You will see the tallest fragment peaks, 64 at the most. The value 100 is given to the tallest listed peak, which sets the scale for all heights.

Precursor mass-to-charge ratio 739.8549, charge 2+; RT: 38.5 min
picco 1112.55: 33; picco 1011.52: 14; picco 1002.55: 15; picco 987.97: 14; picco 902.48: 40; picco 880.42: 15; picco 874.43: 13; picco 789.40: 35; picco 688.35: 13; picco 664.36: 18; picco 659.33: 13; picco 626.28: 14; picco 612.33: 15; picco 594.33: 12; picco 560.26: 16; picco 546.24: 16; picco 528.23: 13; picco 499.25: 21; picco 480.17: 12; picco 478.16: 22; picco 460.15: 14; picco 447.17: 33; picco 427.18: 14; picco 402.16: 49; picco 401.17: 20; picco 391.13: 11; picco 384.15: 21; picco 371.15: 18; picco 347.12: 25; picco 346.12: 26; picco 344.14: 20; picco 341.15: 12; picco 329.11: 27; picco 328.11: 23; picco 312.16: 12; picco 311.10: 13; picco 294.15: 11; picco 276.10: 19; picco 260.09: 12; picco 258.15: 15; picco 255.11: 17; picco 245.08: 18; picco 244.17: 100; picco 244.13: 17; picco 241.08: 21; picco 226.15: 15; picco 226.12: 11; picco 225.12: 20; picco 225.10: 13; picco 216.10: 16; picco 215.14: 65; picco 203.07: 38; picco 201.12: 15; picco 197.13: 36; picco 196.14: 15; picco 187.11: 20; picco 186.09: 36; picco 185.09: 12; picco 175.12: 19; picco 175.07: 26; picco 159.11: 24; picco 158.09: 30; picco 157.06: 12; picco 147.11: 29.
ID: SDSGMVITTDEVPK
Match confidence: 99%
Mass error: -1.2 ppm
Matched intensity: 38%
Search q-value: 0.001
Source protein: 2'-phosphotransferase (MMYC01_200604, A0A175W8X9)
Residues: 239-252
Taxon: Madurella mycetomatis
Order not shown by the fragments: S1-D2, S3-G4, T9-V12
Peak annotations: y1 = 147.11; y2 = 244.17; y6 = 688.35; y7 = 789.40; y8 = 902.48; b2 = 203.07; b4 = 347.12; b5 = 478.16; y2-H2O = 226.15; b4-H2O = 329.11; b5-H2O = 460.15; a2 = 175.07; internal-DSG = 260.09; internal-SGM = 276.10; internal-TDE-H2O = 328.11; internal-DEV = 344.14; internal-TDE = 346.12; internal-DSGM = 391.13; internal-TTDE = 447.17

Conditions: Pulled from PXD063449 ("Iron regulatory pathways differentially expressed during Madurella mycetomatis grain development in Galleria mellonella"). The material is from Madurella mycetomatis. Conditions of this sample: strain: MM55; material: mycelia; treatment: iron limitation; time: 7 days; medium: iron-deplete yeast nitrogen base with glucose and glutamine, pH 6.5; extract: SDS lysate, FASP tryptic digest. The digest was prepared with trypsin. Instrument and fragmentation method: Q Exactive, HCD.